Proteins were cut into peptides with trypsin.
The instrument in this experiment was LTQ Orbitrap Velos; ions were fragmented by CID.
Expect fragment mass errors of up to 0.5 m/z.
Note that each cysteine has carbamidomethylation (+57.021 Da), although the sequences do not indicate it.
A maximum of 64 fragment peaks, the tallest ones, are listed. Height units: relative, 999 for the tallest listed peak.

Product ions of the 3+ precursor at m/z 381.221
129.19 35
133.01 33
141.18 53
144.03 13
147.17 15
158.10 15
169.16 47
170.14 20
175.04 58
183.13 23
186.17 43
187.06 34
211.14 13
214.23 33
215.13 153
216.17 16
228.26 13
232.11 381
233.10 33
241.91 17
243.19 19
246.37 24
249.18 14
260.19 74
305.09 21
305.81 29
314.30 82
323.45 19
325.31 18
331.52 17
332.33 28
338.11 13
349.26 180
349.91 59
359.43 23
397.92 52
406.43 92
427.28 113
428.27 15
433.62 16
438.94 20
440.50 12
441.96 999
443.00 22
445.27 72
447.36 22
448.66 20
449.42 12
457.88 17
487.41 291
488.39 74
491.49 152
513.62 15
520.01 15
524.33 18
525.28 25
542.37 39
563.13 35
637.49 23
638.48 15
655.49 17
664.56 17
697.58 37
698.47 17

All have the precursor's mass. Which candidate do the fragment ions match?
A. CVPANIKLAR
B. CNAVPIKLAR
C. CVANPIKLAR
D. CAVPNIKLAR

Result: C, CVANPIKLAR. b and y ions matched: 11 for A, 11 for B, 15 for C and 12 for D.

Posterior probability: 99%
Explained peaks:
| m/z | ion |
|---|---|
| 232.11 | a2 |
| 246.37 | y2 |
| 260.19 | b2 |
| 349.26 | y6++ |
| 359.43 | y3 |
| 406.43 | y7++ |
| 427.28 | b4-H2O |
| 428.27 | b4-H2O isotope |
| 441.96 | y8++ |
| 445.27 | b4 |
| 487.41 | y4 |
| 488.39 | y4 isotope |
| 491.49 | y9++ |
| 525.28 | b5-NH3 |
| 542.37 | b5 |
| 697.58 | y6 |
| 698.47 | y6 isotope |